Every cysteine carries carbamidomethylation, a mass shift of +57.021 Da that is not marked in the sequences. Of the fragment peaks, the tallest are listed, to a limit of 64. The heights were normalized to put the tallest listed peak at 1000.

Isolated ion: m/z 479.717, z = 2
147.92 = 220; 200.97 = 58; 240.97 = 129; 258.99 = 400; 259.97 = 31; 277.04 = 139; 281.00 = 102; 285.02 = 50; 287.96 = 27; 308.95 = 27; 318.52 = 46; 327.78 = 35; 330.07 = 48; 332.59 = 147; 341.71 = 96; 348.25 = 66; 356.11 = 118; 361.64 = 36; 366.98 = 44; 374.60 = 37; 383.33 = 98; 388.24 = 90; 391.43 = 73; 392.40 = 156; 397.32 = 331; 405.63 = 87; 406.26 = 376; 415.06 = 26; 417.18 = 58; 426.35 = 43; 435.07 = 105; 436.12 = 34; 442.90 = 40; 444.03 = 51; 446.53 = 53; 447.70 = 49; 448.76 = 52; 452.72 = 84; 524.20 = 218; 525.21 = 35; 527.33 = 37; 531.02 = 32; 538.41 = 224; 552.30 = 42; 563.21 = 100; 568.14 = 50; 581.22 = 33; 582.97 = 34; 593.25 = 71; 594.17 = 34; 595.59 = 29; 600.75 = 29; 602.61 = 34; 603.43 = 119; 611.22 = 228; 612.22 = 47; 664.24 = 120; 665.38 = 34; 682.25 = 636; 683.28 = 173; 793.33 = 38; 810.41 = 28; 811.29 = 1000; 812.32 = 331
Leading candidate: FHAPASAEE
Probability: 98%
Monoisotopic mass: 957.4192 Da
Backbone bonds with an ion: 7 of 8
Protein: Threonine--tRNA ligase, cytoplasmic (ths1, P87144)
Protein positions: 544-552
Observed mass: 957.419 Da
Peak annotations:
147.92 = 220 = y1; 200.97 = 58 = ?; 240.97 = 129 = ?; 258.99 = 400 = y2-18; 259.97 = 31 = ?; 277.04 = 139 = y2; 281.00 = 102 = ?; 285.02 = 50 = b2; 287.96 = 27 = ?; 308.95 = 27 = ?; 318.52 = 46 = ?; 327.78 = 35 = ?; 330.07 = 48 = y3-18; 332.59 = 147 = ?; 341.71 = 96 = b7^2; 348.25 = 66 = ?; 356.11 = 118 = b3; 361.64 = 36 = ?; 366.98 = 44 = ?; 374.60 = 37 = ?; 383.33 = 98 = ?; 388.24 = 90 = ?; 391.43 = 73 = ?; 392.40 = 156 = ?; 397.32 = 331 = y8-18^2 or b8-18^2; 405.63 = 87 = ?; 406.26 = 376 = y8^2 or b8^2; 415.06 = 26 = ?; 417.18 = 58 = y4-18; 426.35 = 43 = ?; 435.07 = 105 = y4; 436.12 = 34 = y4 iso1; 442.90 = 40 = ?; 444.03 = 51 = ?; 446.53 = 53 = ?; 447.70 = 49 = ?; 448.76 = 52 = ?; 452.72 = 84 = ?; 524.20 = 218 = b5; 525.21 = 35 = b5 iso1; 527.33 = 37 = ?; 531.02 = 32 = ?; 538.41 = 224 = ?; 552.30 = 42 = ?; 563.21 = 100 = ?; 568.14 = 50 = ?; 581.22 = 33 = ?; 582.97 = 34 = ?; 593.25 = 71 = b6-18; 594.17 = 34 = b6-18 iso1; 595.59 = 29 = ?; 600.75 = 29 = ?; 602.61 = 34 = ?; 603.43 = 119 = ?; 611.22 = 228 = b6; 612.22 = 47 = b6 iso1; 664.24 = 120 = b7-18; 665.38 = 34 = b7-18 iso1; 682.25 = 636 = b7; 683.28 = 173 = b7 iso1; 793.33 = 38 = ?; 810.41 = 28 = ?; 811.29 = 1000 = y8; 812.32 = 331 = y8 iso1

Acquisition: The sample was obtained from Schizosaccharomyces pombe OY26. Experimental condition: strain: oy26; material: whole cell lysate; extract: in-gel digest with GluC. Proteins were proteolysed with Glu-C. Fragmentation: CID; instrument: LTQ Orbitrap Elite. Expect fragment mass errors of up to 0.5 m/z.